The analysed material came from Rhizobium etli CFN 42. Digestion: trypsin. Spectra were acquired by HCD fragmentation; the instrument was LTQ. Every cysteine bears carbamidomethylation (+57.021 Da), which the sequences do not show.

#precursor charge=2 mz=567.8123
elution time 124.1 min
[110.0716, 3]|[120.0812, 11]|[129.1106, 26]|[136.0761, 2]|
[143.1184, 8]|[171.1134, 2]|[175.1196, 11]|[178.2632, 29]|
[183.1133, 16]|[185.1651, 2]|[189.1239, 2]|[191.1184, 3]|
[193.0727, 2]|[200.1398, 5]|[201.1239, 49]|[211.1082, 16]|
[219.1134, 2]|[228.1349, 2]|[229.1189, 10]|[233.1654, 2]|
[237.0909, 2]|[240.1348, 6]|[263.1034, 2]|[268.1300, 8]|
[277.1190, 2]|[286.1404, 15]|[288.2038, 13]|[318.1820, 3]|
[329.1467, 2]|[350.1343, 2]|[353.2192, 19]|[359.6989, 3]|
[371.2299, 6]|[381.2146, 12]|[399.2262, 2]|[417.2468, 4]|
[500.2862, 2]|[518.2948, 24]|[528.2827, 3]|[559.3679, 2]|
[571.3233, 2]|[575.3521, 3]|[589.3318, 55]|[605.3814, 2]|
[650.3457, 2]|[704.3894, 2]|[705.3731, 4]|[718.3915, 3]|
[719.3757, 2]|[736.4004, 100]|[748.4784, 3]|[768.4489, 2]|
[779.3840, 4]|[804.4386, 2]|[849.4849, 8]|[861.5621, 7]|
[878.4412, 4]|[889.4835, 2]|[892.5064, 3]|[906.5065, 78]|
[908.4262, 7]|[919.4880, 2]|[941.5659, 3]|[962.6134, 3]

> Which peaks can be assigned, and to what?
120.08,F immonium
143.12,internal-GL-CO
171.11,internal-GL
175.12,y(1)
191.12,internal-FA-CO
201.12,a(2)
211.11,b(2)-H2O
219.11,internal-FA
229.12,b(2)
268.13,b(3)-H2O
286.14,b(3)
288.20,y(2)
318.18,internal-GLF
359.70,y(6)-H2O(2+)
371.23,a(4)
381.21,b(4)-H2O
399.23,b(4)
417.25,y(3)
500.29,y(4)-H2O
518.29,y(4)
528.28,b(5)-H2O
571.32,y(5)-H2O
589.33,y(5)
718.39,y(6)-H2O
719.38,y(6)-NH3
736.40,y(6)
849.48,y(7)
889.48,y(8)-NH3
906.51,y(8)

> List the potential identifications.
EVGLFATELR - confident, 99%

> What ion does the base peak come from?
That peak, m/z 736.4004, is y(6): the last 6 residues (FATELR), charge 1+.

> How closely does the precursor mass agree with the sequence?
The calculated m/z equals 567.8113; accordingly, the error equals +1.7 ppm.